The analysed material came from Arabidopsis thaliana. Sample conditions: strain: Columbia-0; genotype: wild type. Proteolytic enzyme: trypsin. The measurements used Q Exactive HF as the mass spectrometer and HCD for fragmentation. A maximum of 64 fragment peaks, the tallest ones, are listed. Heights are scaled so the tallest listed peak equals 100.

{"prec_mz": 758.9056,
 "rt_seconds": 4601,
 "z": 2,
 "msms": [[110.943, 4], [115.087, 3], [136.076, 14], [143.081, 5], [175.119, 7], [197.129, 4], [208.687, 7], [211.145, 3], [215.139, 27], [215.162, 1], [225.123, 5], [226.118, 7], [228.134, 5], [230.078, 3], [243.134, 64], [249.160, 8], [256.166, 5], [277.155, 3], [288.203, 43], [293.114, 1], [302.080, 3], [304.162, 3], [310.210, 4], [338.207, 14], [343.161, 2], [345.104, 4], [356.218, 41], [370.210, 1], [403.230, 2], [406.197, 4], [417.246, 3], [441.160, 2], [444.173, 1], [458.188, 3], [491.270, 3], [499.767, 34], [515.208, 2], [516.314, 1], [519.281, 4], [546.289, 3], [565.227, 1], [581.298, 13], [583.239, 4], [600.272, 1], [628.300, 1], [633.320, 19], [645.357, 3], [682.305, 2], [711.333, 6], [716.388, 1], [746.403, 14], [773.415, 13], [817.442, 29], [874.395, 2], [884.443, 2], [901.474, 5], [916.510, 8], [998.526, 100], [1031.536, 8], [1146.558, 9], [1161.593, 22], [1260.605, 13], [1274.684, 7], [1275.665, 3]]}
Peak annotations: y1 +R = 175.12; y2 +I = 288.20; y3 +D = 403.23; y4 +I = 516.31; y5 +E = 645.36; y6 +A = 716.39; y7 +G = 773.42; y8 +Q = 901.47; y9 +P = 998.53; y9²⁺ = 499.77; y10 +Y = 1161.59; y10²⁺ = 581.30; y11 +I = 1274.68; b2 +EI = 243.13; b3 +I = 356.22; b4 +Y = 519.28; y8-NH3 = 884.44; b2-H2O = 225.12; b3-H2O = 338.21; a2 = 215.14; internal PQ = 226.12; internal IY-CO = 249.16; internal IY = 277.16; imm. Y = 136.08
Shortlist:
* EIIYPQGAEIDIR (99%)
Modifications: none
Intensity explained: 68%
Precursor neutral mass: 1515.797 Da